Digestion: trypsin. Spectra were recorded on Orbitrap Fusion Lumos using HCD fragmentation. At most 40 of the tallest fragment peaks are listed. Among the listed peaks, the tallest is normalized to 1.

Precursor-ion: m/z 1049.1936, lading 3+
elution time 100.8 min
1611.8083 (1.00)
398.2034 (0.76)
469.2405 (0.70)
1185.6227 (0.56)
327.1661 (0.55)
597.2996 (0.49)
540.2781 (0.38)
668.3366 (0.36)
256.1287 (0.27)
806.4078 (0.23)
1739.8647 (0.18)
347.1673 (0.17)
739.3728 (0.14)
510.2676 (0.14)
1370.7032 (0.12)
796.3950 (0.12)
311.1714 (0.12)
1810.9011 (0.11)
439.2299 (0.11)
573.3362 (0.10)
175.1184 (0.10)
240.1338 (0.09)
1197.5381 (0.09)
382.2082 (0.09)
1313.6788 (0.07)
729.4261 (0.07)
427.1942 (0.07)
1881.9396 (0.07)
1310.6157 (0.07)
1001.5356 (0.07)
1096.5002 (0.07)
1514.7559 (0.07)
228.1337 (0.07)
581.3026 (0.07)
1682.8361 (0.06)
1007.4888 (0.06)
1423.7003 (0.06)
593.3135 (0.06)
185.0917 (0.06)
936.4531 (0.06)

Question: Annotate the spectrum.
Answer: y1 (175.1184) | b2 (185.0917) | a3 (228.1337) | AAP internal (240.1338) | b3 (256.1287) | AAPA internal (311.1714) | b4 (327.1661) | y3 (347.1673) | PAAAA internal (382.2082) | b5 (398.2034) | PGSGGA internal (427.1942) | PAAAAG internal (439.2299) | b6 (469.2405) | b7 (540.2781) | y5 (573.3362) | y12^2 (593.3135) | b8 (597.2996) | b9 (668.3366) | y7 (729.4261) | b10 (739.3728) | b11 (796.3950) | y18^2 (806.4078) | b13-H2O (936.4531) | y10 (1001.5356) | b14-H2O (1007.4888) | y12 (1185.6227) | y14 (1313.6788) | y15 (1370.7032) | y17 (1514.7559) | y18 (1611.8083) | y19 (1682.8361) | y20 (1739.8647) | y21 (1810.9011) | y22 (1881.9396)

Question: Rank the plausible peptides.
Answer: (ac)-AAAAAAAGAAGSAAPAAAAGAPGSGGAPSGSQGVLIGDR (prob. 99%)

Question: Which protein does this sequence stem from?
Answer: Cyclin-L2 (CCNL2, Q96S94), residues 2 to 40.

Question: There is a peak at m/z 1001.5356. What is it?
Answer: m/z 1001.5356, ion y10, the last 10 residues (GSQGVLIGDR), charge 1+.

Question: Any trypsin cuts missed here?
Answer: Zero missed sites.